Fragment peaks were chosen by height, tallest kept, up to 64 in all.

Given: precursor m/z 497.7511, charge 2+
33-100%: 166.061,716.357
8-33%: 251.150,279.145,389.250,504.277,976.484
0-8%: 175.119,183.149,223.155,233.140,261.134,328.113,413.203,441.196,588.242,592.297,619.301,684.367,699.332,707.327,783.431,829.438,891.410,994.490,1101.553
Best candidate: [Formyl]-HLPDDLTR
Posterior probability: 90%
Other contenders: none in contention
Mods: formylation on the N-terminus
Calculated monoisotopic mass: 993.4880 Da
Precursor error: -0.3 ppm
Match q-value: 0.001
From protein: Serine/threonine-protein phosphatase Pgam5, mitochondrial (pgam-5, Q09422)
Residues: 157-164
Species: Caenorhabditis elegans
Neutral mass: 993.488 Da
What each peak is: 166.061 is b1 | 175.119 is y1 | 251.150 is a2 | 261.134 is b2-H2O | 279.145 is b2 | 328.113 is PDD internal | 389.250 is y3 | 441.196 is LPDD internal | 504.277 is y4 | 588.242 is b5-H2O | 619.301 is y5 | 699.332 is y6-NH3 | 716.357 is y6 | 829.438 is y7 | 994.490 is precursor

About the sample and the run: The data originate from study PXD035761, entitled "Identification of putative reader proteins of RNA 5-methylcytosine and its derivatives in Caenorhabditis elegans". Sample from Caenorhabditis elegans. Recorded for this sample: material: whole worm lysate, RNA bait pulldown; time: gravid adult; medium: NGM plates with E. coli HB101. For digestion, trypsin was used. Instrument of acquisition: Q Exactive. Note that fragments of known charge are reported as if singly charged.